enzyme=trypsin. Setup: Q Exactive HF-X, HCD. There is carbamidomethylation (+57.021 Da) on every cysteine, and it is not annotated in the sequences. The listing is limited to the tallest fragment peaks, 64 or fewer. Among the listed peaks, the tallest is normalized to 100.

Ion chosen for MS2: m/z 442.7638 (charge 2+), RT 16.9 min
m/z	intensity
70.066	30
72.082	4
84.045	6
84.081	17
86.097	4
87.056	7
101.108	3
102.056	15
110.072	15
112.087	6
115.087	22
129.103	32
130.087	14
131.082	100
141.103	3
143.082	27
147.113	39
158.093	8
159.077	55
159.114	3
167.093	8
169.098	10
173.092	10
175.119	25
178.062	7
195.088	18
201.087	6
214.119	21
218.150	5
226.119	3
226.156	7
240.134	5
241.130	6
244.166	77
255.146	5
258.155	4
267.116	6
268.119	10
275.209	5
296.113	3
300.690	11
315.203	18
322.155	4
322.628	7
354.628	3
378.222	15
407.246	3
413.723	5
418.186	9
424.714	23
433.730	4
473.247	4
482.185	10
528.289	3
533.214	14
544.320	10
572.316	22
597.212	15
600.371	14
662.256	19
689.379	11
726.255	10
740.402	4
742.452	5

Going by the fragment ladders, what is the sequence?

The precursor sits at m/z 442.7638 with charge 2+, so the neutral mass is 883.513 Da.

Take water plus a proton (19.018) as the start and read the y series from the C-terminus:
y1 147.113: +128.095 = K
y2 275.209: +128.096 = K
y(n) 600.371: +325.162 = an unresolved gap
y(n) 742.452: +142.081 = possibly A + A
Remainder from the last y ion to MH+: 142.07 = possibly A + A

Take a proton (1.007) as the start and read the b series from the N-terminus:
b2 143.082: +142.075 = possibly A + A
b3 214.119: +71.037 = A

b 214.119 plus y 600.371 differs from the neutral mass plus two protons by 71.04 = A

These singly charged ions give only part of the sequence: {142.075}AA{325.162}KK.

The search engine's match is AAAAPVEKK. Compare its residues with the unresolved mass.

142.075 Da is AA, whose residues add up to 142.074.
325.162 Da is PVE, whose residues add up to 325.164.
Whole peptide: calculated 883.513 Da, measured 883.513.

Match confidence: secure, 99%
Identified fragments: 70.066 imm P, 72.082 imm V, 84.045 imm E-18, 84.081 imm K-17, 101.108 imm K, 102.056 imm E, 115.087 a2, 129.103 y1-18, 130.087 y1-17, 143.082 b2, 147.113 y1, 214.119 b3, 240.134 int. AAP, 275.209 y2, 300.690 y5(2+), 407.246 y8(2+), 600.371 y5, 742.452 y7